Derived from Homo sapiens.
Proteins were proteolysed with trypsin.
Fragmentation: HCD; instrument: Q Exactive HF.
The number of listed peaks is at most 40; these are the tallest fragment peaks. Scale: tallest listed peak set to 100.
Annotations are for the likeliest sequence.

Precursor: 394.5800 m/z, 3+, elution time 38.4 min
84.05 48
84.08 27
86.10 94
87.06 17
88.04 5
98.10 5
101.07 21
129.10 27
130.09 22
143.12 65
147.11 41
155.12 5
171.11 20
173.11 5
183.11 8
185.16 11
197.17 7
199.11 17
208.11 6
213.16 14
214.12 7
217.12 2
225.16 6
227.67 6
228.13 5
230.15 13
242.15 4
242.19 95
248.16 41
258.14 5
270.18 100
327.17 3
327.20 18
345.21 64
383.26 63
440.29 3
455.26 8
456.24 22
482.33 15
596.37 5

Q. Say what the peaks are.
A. 147.11 -> y1+, 248.16 -> y2+, 345.21 -> y3+, 173.11 -> y3++, 171.11 -> b1+, 270.18 -> b2+, 383.26 -> b3+, 482.33 -> b4+, 596.37 -> b5+, 129.10 -> y1-H2O+, 130.09 -> y1-NH3+, 230.15 -> y2-H2O+, 327.20 -> y3-H2O+, 455.26 -> y4-H2O+, 456.24 -> y4-NH3+, 228.13 -> y4-H2O++, 143.12 -> a1+, 242.19 -> a2+, 185.16 -> internal-VI-CO, 199.11 -> internal-PT, 213.16 -> internal-VI, 214.12 -> internal-VN, 242.15 -> internal-LQ, 327.17 -> internal-QPT, 440.29 -> internal-IVNL, 84.05 -> imm Q-NH3, 84.08 -> imm K-NH3, 86.10 -> imm L/I, 87.06 -> imm N, 101.07 -> imm Q

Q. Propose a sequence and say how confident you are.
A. (+57.02)-LVIVNLQPTK - 0.90